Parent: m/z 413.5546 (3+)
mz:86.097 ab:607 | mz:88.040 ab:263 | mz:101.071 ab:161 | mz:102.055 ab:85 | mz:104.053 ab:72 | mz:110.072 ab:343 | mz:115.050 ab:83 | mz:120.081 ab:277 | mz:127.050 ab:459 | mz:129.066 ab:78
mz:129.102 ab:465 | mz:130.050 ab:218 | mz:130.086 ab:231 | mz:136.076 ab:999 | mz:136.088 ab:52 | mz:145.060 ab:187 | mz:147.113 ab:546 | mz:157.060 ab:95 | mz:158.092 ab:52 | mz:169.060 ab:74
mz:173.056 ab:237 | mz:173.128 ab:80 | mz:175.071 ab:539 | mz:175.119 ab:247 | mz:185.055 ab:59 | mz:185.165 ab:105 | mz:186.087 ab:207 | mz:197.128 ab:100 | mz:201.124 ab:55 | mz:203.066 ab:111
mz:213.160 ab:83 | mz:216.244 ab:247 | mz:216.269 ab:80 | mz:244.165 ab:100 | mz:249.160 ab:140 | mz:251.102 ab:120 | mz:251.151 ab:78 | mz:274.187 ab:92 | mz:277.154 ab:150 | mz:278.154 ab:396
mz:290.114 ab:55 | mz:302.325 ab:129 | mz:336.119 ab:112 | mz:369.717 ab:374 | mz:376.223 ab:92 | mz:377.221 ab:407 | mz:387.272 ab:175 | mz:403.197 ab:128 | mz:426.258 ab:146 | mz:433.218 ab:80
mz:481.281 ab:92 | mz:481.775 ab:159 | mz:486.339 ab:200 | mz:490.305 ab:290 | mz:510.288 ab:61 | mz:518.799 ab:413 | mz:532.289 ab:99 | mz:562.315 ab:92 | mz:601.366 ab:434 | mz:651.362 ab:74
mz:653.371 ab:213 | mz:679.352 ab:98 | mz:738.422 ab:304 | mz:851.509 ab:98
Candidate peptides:
- DSGQLHDVIVR | 0.99
Modified residues: none
Calculated monoisotopic mass: 1237.6415 Da
Mass error: +0.4 ppm
Matched intensity: 39%
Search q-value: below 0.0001
From protein: non-specific serine/threonine protein kinase (QR46_3555, A0A132NQZ6)
Species: Giardia duodenalis
Order not fixed by the main ion series: G3-Q4
Peaks accounted for:
imm L/I: 86.097
a2: 175.071
y5: 601.366
y9^2: 518.799
y6^2: 369.717
imm H: 110.072
y6: 738.422
a1: 88.040
y1: 175.119
y4: 486.339
y3: 387.272
imm Q: 101.071
y8-NH3^2: 481.775
y7^2: 426.258
b2: 203.066
y7: 851.509
y10^2: 562.315
y2: 274.187
y8-H2O^2: 481.281
y9-NH3^2: 510.288
b2-H2O: 185.055
y1-NH3: 158.092

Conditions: Taxonomy: Giardia duodenalis assemblage B. Trophozoite pellets lysed in 8 M urea, reduced, alkylated, acetone precipitated, trypsin digested; 500 ng injected in triplicate on EASY-nLC 1000 C18 60 min gradient, Q Exactive HF, top-15 data-dependent acquisition. Sample conditions: strain: WBC6; material: trophozoites; genotype: wild type (untransfected); medium: modified TYI-S-33. Cleavage enzyme: trypsin. Fragment spectra were generated by HCD and measured on Q Exactive HF.